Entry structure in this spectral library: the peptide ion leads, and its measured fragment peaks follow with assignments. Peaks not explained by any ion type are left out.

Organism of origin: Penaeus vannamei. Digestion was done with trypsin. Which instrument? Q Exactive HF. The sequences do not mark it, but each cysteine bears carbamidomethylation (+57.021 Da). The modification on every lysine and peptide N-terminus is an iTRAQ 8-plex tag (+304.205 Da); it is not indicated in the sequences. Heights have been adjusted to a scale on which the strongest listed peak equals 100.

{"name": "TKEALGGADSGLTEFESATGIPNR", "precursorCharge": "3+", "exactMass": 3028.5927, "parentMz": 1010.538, "peaks": [[175.119,24,"y1"],[212.102,6,"int PN"],[231.097,7,"int TE"],[277.117,5,"int EF"],[369.187,25,"y3-NH3"],[386.214,100,"y3"],[406.256,8,"b1"],[419.779,12,"b2++"],[484.302,33,"b3++"],[499.301,8,"y4"],[519.822,45,"b4++"],[556.320,22,"y5"],[576.363,37,"b5++"],[604.875,20,"b6++"],[633.385,28,"b7++"],[657.369,31,"y6"],[668.905,19,"b8++"],[717.410,5,"b9-H2O++"],[726.417,77,"b9++"],[728.406,21,"y7"],[760.922,8,"b10-H2O++"],[769.934,18,"b10++"],[789.440,22,"b11-H2O++"],[798.443,61,"b11++"],[815.437,53,"y8"],[845.978,5,"b12-H2O++"],[854.987,33,"b12++"],[896.505,23,"b13-H2O++"],[905.516,15,"b13++"],[926.471,5,"y9-H2O"],[944.480,36,"y9"],[961.026,14,"b14-H2O++"],[967.597,8,"b3"],[970.030,26,"b14++"],[1004.538,13,"prec-H2O+++"],[1038.639,8,"b4"],[1043.568,10,"b15++"],[1091.547,43,"y10"],[1108.087,12,"b16++"],[1151.736,11,"b5"],[1220.589,32,"y11"],[1321.641,42,"y12"],[1434.723,11,"y13"],[1435.736,16,"y13 iso1"],[1451.824,5,"b9"],[1491.746,11,"y14"],[1578.778,22,"y15"],[1693.805,5,"y16"],[1694.809,7,"y16 iso1"],[1878.896,10,"y19"]]}
Assignment confidence: 99%

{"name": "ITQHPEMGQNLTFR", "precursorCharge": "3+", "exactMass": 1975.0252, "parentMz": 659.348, "peaks": [[110.071,100,"imm. H"],[112.087,10,"imm. R-NH3"],[158.093,12,"y1-NH3"],[175.119,50,"y1"],[305.164,11,"y2-NH3"],[322.187,74,"y2"],[358.141,4,"int PEM"],[390.297,5,"a1"],[392.734,9,"b4++"],[418.295,31,"b1"],[423.232,5,"y3"],[501.332,9,"b2-H2O"],[505.782,8,"b6++"],[519.341,14,"b2"],[596.787,26,"y10++"],[619.403,8,"a3"],[629.388,14,"b3-H2O"],[647.400,43,"b3"],[650.361,8,"y5"],[720.859,4,"b10++"],[756.464,9,"a4"],[778.414,4,"y6"],[784.462,10,"b4"],[835.440,22,"y7"],[966.483,31,"y8"],[1095.524,14,"y9"],[1192.578,43,"y10"]]}
Assignment confidence: 99%

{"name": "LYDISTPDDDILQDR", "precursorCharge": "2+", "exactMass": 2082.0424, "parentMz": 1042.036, "peaks": [[112.087,3,"imm. R-NH3"],[136.075,4,"imm. Y"],[158.092,5,"y1-NH3"],[175.119,49,"y1"],[201.122,5,"int IS"],[290.145,3,"y2"],[390.296,15,"a1"],[401.178,4,"y3-NH3"],[418.292,100,"b1"],[443.141,12,"int PDDD"],[531.289,5,"y4"],[553.362,6,"a2"],[556.223,4,"int PDDDI"],[581.355,13,"b2"],[644.372,39,"y5"],[696.384,60,"b3"],[759.398,27,"y6"],[809.471,11,"b4"],[874.425,23,"y7"],[878.484,5,"b5-H2O"],[896.492,7,"b5"],[979.535,3,"b6-H2O"],[980.542,3,"b6-H2O iso1"],[1086.502,19,"y9"],[1187.558,4,"y10"],[1188.556,5,"y10 iso1"],[1274.589,12,"y11"],[1387.669,15,"y12"],[1502.698,7,"y13"],[1665.758,10,"y14"]]}
Assignment confidence: 90%

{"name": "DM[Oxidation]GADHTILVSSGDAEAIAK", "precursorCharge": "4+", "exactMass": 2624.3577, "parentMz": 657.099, "peaks": [[102.055,22,"imm. E"],[110.071,45,"imm. H"],[260.086,7,"int SGD"],[347.119,7,"int SSGD"],[420.235,13,"b1"],[451.314,100,"y1"],[474.212,7,"b6++"],[515.729,10,"b7-H2O++"],[522.352,63,"y2"],[524.735,18,"b7++"],[572.265,16,"b8-H2O++"],[581.276,19,"b8++"],[635.433,14,"y3"],[637.819,45,"b9++"],[687.356,25,"b10++"],[706.469,9,"y4"],[721.868,15,"b11-H2O++"],[860.412,27,"b14++"],[895.929,8,"b15++"]]}
Assignment confidence: 99%